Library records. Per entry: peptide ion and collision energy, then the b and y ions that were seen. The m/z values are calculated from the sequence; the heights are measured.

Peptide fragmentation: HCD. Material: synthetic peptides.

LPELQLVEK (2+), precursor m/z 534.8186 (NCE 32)
147.113   1051 (y1)
211.144   836 (b2)
276.155   441 (y2)
340.187   489 (b3)
365.229   101 (y6 2+)
375.224   280 (y3)
478.277   10000 (y8 2+)
488.308   262 (y4)
581.329   469 (b5)
616.366   486 (y5)
729.451   1052 (y6)
858.493   1382 (y7)
955.546   1026 (y8)

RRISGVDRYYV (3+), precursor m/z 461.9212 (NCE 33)
118.086   3230 (y1)
157.108   2104 (b2 2+)
257.166   888 (b4 2+)
281.150   2288 (y2)
285.677   1107 (b5 2+)
392.725   10000 (b7 2+)
600.314   3513 (y4)
715.341   5547 (y5)
784.442   608 (b7)
814.409   980 (y6)
871.431   2366 (y7)
958.463   1616 (y8)
1071.547   1020 (y9)

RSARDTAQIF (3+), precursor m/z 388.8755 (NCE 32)
166.086   4373 (y1)
236.143   163 (b4 2+)
279.170   182 (y2)
293.656   1212 (b5 2+)
315.178   74 (b3)
344.180   735 (b6 2+)
379.699   2544 (b7 2+)
443.728   10000 (b8 2+)
471.279   111 (b4)
478.266   823 (y4)
500.270   405 (b9 2+)
586.306   56 (b5)
758.390   260 (b7)
886.449   350 (b8)

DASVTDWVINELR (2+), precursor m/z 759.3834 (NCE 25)
175.119   974 (y1)
187.071   1389 (b2)
274.103   3333 (b3)
288.203   1107 (y2)
373.172   1460 (b4)
417.246   823 (y3)
465.264   140 (y7 2+)
474.219   1249 (b5)
522.777   30 (y8 2+)
531.289   3682 (y4)
573.301   428 (y9 2+)
589.246   889 (b6)
622.835   454 (y10 2+)
644.373   5884 (y5)
666.351   450 (y11 2+)
701.870   37 (y12 2+)
743.441   4587 (y6)
775.326   1000 (b7)
874.394   1013 (b8)
929.520   3674 (y7)
987.478   359 (b9)
1044.547   4280 (y8)
1101.521   88 (b10)
1145.595   10000 (y9)
1230.564   195 (b11)
1244.663   1006 (y10)
1331.695   512 (y11)
1343.648   66 (b12)

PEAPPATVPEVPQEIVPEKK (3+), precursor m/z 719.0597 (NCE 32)
147.113   2064 (y1)
227.103   10000 (b2)
275.208   1578 (y2)
298.140   2461 (b3)
501.303   7896 (y4)
534.308   6689 (y9 2+)
563.282   1732 (b6)
600.372   1906 (y5)
664.330   3428 (b7)
696.890   2424 (y12 2+)
713.456   1510 (y6)
763.398   6255 (b8)
842.498   1482 (y7)
929.520   2920 (y17 2+)
989.494   2223 (b10)
1067.609   7212 (y9)
1088.562   776 (b11)
1392.773   1857 (y12)

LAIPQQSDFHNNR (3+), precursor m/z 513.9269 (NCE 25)
175.119   68 (y1)
185.128   1483 (b2)
270.635   30 (y4 2+)
289.162   35 (y2)
298.213   331 (b3)
344.170   457 (y5 2+)
403.205   172 (y3)
445.199   77 (y7 2+)
509.228   193 (y8 2+)
540.264   132 (y4)
573.258   292 (y9 2+)
621.784   10000 (y10 2+)
678.326   1266 (y11 2+)
687.332   252 (y5)
713.845   382 (y12 2+)
802.359   125 (y6)
889.391   300 (y7)
1017.450   466 (y8)
1145.508   61 (y9)

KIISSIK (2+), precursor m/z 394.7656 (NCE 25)
147.113   2488 (y1)
242.186   742 (b2)
260.197   572 (y2)
347.229   490 (y3)
355.270   251 (b3)
434.261   1827 (y4)
442.302   126 (b4)
529.334   845 (b5)
547.345   10000 (y5)
642.419   955 (b6)
660.429   7944 (y6)

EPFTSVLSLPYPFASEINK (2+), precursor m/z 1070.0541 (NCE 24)
147.113   235 (y1)
227.103   157 (b2)
261.156   269 (y2)
374.171   227 (b3)
475.219   415 (b4)
562.251   443 (b5)
590.314   645 (y5)
661.319   1115 (b6)
774.403   1212 (b7)
861.435   703 (b8)
905.473   2065 (y8)
974.519   1116 (b9)
1068.536   271 (y9)
1165.589   10000 (y10)
1278.673   1652 (y11)
1365.705   3665 (y12)
1478.757   2109 (b13)
1478.789   2109 (y13)
1577.857   526 (y14)
1664.889   466 (y15)
1765.937   289 (y16)

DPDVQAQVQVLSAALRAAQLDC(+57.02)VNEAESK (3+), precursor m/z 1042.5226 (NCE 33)
147.113   565 (y1)
213.087   2440 (b2)
234.145   1658 (y2)
328.114   10000 (b3)
363.187   770 (y3)
427.182   3052 (b4)
434.225   1316 (y4)
555.241   2045 (b5)
563.267   448 (y5)
626.278   1718 (b6)
677.310   1087 (y6)
754.337   763 (b7)
776.378   392 (y7)
795.881   274 (y14 2+)
852.423   264 (y15 2+)
853.405   633 (b8)
887.941   337 (y16 2+)
923.460   456 (y17 2+)
936.409   1152 (y8)
966.976   933 (y18 2+)
1023.518   1144 (y19 2+)
1051.436   534 (y9)
1073.052   670 (y20 2+)
1137.081   2059 (y21 2+)
1186.616   2076 (y22 2+)
1250.645   1841 (y23 2+)
1286.163   2893 (y24 2+)
1350.193   1780 (y25 2+)
1351.685   554 (b13)
1399.727   459 (y26 2+)

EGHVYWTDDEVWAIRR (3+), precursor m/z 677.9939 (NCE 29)
175.119   1886 (y1)
187.071   396 (b2)
324.130   2522 (b3)
423.199   675 (b4)
465.269   993 (y7 2+)
522.783   1473 (y8 2+)
630.820   1233 (y10 2+)
723.860   3838 (y11 2+)
805.392   10000 (y12 2+)
854.926   3645 (y13 2+)

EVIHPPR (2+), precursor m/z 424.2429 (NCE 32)
175.119   2280 (y1)
229.118   1639 (b2)
253.645   2578 (y4 2+)
272.172   670 (y2)
310.187   586 (y5 2+)
359.722   180 (y6 2+)
369.224   10000 (y3)
479.261   287 (b4)
506.283   3557 (y4)
619.367   2073 (y5)
718.436   106 (y6)

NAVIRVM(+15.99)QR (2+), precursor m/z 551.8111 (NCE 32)
175.119   9678 (y1)
186.087   10000 (b2)
285.156   9375 (b3)
303.178   1700 (y2)
450.213   813 (y3)
459.271   1373 (y7 2+)
549.281   2527 (y4)
554.341   2766 (b5)
653.409   921 (b6)
800.445   1063 (b7)
818.466   711 (y6)
928.503   2017 (b8)

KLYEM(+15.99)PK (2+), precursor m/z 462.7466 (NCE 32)
147.113   3922 (y1)
242.186   1076 (b2)
244.166   7492 (y2)
391.201   2624 (y3)
405.250   230 (b3)
520.244   2512 (y4)
534.292   274 (b4)
683.307   10000 (y5)
778.380   338 (b6)
796.391   7977 (y6)